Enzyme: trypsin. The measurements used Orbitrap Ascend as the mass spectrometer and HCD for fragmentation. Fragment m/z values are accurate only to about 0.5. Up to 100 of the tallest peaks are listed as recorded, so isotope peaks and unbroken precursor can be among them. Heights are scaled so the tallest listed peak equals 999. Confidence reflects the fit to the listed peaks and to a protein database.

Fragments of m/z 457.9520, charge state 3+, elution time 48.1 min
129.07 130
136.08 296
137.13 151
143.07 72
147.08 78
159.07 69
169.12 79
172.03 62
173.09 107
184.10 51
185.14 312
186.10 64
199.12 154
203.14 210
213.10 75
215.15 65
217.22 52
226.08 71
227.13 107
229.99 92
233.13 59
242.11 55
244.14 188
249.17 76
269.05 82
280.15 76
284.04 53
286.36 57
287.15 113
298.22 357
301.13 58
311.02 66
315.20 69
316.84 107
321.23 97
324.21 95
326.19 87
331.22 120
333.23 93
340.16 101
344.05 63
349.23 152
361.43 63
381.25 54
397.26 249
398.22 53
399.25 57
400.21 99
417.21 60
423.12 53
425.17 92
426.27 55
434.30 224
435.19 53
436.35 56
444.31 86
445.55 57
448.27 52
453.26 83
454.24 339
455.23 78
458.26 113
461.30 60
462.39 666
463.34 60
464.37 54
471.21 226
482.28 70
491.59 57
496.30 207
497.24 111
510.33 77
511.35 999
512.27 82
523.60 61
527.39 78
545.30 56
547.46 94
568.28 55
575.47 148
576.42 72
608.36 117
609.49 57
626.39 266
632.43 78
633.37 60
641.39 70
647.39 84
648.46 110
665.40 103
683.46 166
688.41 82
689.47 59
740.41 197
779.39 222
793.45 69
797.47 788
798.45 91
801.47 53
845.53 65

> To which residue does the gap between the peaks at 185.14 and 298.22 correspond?
A difference of 113.08 is observed; it matches leucine or isoleucine (L/I), residue mass 113.08.

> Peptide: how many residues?
A total of 14 residues.

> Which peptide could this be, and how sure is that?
{"K(+8.01)VLIIGGGDGGVLR(+10.01)": "firm, 99%"}

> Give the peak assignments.
y1	185.14
y2	298.22
y3	397.26
y3^2+	199.12
y4	454.24
y5	511.35
y6	626.39
y7	683.46
y8	740.41
y9	797.47
y9^2+	399.25
b3	349.23
b4	462.39
b5	575.47
b6	632.43
b6^2+	316.84
y4-H2O	436.35
y6-H2O	608.36
a3	321.23
a5	547.46
y3 M+1	398.22
y4 M+1	455.23
b4 M+1	463.34
b5 M+1	576.42
y6-H2O M+1	609.49
y9 M+1	798.45

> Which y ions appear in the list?
y1, y2, y3, y4, y5, y6, y7, y8 and y9.

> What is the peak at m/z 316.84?
The peak at m/z 316.84 comes from b6^2+, that is, the first 6 residues (KVLIIG), charge 2+.

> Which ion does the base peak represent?
The peak at m/z 511.35 is assigned to y5, which represents the last 5 residues (GGVLR), charge 1+.

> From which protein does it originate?
Spermidine synthase (SRM, P19623), residues 96 to 109.